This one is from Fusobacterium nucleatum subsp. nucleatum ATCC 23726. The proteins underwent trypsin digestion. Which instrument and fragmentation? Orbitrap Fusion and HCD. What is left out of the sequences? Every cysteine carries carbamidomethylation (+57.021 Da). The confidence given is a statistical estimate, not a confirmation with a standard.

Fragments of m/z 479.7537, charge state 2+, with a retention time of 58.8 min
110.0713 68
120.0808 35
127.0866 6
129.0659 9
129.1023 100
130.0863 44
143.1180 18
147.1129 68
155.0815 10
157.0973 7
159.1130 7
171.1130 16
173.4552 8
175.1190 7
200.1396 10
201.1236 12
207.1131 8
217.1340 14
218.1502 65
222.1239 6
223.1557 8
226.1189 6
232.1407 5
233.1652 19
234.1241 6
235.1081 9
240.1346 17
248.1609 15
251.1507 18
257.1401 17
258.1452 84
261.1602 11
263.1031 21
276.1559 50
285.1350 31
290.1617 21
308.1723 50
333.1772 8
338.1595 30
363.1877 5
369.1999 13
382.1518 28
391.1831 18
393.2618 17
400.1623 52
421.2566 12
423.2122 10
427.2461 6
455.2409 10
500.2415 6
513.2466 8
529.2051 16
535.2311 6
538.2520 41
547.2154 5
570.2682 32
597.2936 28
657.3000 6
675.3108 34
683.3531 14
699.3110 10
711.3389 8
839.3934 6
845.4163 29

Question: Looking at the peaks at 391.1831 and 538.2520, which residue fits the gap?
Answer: Taking the difference yields 147.0689, in agreement with phenylalanine (F), residue mass 147.0684.

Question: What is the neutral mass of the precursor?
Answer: The calculation (m/z − 1.00728) × 2 returns 957.493 Da.

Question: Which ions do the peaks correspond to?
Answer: 110.0713 [imm(H)]; 120.0808 [imm(F)]; 129.1023 [y(1)-H2O]; 130.0863 [y(1)-NH3]; 143.1180 [a(2)]; 147.1129 [y(1)]; 171.1130 [b(2)]; 223.1557 [internal LH-CO]; 235.1081 [internal FD-CO]; 251.1507 [internal LH]; 257.1401 [internal HF-CO]; 258.1452 [y(2)-H2O]; 263.1031 [internal FD]; 276.1559 [y(2)]; 285.1350 [internal HF]; 308.1723 [internal GLH]; 333.1772 [b(6)-H2O^2+]; 338.1595 [y(5)^2+]; 391.1831 [y(3)]; 393.2618 [a(4)]; 400.1623 [internal HFD]; 421.2566 [b(4)]; 423.2122 [y(7)^2+]; 455.2409 [internal GLHF]; 513.2466 [internal LHFD]; 529.2051 [internal HFDE]; 538.2520 [y(4)]; 657.3000 [y(5)-H2O]; 675.3108 [y(5)]; 683.3531 [b(6)]; 845.4163 [y(7)]

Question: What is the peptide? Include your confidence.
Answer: {"IGLHFDEK": "99%"}

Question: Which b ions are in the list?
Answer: b2, b4 and b6.

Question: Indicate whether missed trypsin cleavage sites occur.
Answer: Missed cleavages: none.

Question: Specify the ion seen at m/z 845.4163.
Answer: Assignment for m/z 845.4163: y(7), i.e. the last 7 residues (GLHFDEK), charge 1+.